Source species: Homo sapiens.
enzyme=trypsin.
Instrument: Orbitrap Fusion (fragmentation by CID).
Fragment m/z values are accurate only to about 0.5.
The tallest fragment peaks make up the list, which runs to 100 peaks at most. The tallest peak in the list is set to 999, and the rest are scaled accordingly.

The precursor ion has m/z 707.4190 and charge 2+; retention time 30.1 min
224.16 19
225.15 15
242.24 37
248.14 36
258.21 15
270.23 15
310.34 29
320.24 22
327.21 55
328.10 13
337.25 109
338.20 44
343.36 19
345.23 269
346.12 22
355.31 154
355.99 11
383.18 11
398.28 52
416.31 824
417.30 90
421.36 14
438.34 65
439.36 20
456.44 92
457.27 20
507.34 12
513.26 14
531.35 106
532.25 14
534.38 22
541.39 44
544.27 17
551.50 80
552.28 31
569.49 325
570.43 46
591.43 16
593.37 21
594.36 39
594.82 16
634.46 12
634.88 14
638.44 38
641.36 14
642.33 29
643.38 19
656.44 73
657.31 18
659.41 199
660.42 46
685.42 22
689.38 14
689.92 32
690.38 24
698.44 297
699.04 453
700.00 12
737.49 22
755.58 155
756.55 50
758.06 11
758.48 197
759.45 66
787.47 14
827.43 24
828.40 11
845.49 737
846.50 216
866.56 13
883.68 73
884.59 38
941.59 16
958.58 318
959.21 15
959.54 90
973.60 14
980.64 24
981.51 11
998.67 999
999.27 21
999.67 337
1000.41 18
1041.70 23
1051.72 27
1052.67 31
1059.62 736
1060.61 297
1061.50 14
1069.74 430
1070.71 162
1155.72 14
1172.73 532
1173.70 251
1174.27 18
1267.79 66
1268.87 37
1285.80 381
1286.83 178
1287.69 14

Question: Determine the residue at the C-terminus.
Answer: Lysine, i.e. K.

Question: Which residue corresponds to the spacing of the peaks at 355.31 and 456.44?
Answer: They sit 101.13 apart, and that matches threonine (T) (residue mass 101.05).

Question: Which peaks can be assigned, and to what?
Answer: 242.24 b2, 248.14 y2, 337.25 b3-H2O, 345.23 y3, 355.31 b3, 398.28 y4-H2O, 416.31 y4, 417.30 y4 iso1, 438.34 b4-H2O, 456.44 b4, 457.27 b4 iso1, 531.35 y5, 532.25 y5 iso1, 541.39 a5, 551.50 b5-H2O, 569.49 b5, 570.43 b5 iso1, 638.44 b6-H2O, 642.33 y6-NH3, 656.44 b6, 657.31 b6 iso1, 659.41 y6, 660.42 y6 iso1, 698.44 precursor-H2O^2, 737.49 b7-H2O, 755.58 b7, 756.55 b7 iso1, 758.48 y7, 759.45 y7 iso1, 827.43 y8-H2O, 828.40 y8-H2O iso1, 845.49 y8, 846.50 y8 iso1, 883.68 b8, 884.59 b8 iso1, 958.58 y9, 980.64 b9-H2O, 981.51 b9-H2O iso1, 998.67 b9, 1051.72 b10-H2O, 1052.67 b10-NH3, 1059.62 y10, 1060.61 y10 iso1, 1069.74 b10, 1070.71 b10 iso1, 1172.73 y11, 1173.70 y11 iso1, 1285.80 y12, 1286.83 y12 iso1

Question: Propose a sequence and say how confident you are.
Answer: KLITLSVQDAPTK - high